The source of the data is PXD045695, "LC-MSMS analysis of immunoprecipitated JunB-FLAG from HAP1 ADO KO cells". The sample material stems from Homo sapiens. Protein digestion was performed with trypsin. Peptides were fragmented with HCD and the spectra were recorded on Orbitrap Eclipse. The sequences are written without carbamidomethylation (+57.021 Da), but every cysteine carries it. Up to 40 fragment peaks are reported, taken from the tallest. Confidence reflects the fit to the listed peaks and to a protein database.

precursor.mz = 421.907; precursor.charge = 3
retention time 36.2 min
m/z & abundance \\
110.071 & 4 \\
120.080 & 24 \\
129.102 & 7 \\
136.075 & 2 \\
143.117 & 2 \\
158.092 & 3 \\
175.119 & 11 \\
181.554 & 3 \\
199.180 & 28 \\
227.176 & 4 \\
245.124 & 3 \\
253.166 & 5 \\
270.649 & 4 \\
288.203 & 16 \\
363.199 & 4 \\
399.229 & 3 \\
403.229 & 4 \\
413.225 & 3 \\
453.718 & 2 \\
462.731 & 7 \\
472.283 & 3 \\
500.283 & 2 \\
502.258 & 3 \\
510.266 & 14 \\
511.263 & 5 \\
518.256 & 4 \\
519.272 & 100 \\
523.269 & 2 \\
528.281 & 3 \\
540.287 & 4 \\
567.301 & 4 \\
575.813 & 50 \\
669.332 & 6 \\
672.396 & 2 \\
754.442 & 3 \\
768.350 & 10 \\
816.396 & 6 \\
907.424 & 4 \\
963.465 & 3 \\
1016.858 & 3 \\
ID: LILREEFTSR (99%)
PTMs: none | Chemical formula: C56H94N16O17 | From protein: Coiled-coil domain-containing protein 97 (CCDC97, Q96F63) | Order not shown by the fragments: T8-S9
Peaks accounted for: F immonium at 120.08, y1-NH3 at 158.09, y1 at 175.12, a2 at 199.18, b2 at 227.18, y2-NH3 at 245.12, y3 at 363.20, y7++ at 462.73, y4 at 510.27, y8++ at 519.27, int LREE at 528.28, y9-NH3++ at 567.30, y9++ at 575.81, b6 at 754.44, y6 at 768.35, y7-NH3 at 907.42